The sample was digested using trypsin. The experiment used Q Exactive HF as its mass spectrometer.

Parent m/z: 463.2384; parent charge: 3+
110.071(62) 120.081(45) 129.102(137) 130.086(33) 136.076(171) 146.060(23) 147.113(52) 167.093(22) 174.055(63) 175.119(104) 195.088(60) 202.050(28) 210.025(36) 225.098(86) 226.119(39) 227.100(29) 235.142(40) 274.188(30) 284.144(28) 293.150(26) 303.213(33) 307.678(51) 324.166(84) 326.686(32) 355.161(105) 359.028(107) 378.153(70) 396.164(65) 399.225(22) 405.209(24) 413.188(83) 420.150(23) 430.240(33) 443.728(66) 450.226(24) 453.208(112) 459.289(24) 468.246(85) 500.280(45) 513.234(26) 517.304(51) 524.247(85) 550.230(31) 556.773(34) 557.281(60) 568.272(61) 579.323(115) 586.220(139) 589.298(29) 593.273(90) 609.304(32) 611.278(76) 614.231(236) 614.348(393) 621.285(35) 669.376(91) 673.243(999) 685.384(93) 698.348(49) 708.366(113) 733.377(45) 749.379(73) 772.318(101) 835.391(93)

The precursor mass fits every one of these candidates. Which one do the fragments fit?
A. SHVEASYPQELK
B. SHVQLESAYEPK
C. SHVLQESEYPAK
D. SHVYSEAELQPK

Answer: A (SHVEASYPQELK). b and y ions matched: 11 for A, 4 for B, 4 for C and 7 for D.

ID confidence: 90%
Fragment assignments: 110.071 (immonium H) | 129.102 (y1-H2O) | 130.086 (y1-NH3) | 136.076 (immonium Y) | 147.113 (y1) | 225.098 (b2) | 307.678 (y5^2) | 324.166 (b3) | 355.161 (int PQE) | 453.208 (b4) | 468.246 (y8^2) | 517.304 (y4) | 524.247 (b5) | 593.273 (b6-H2O) | 611.278 (b6) | 614.348 (y5) | 621.285 (b11^2)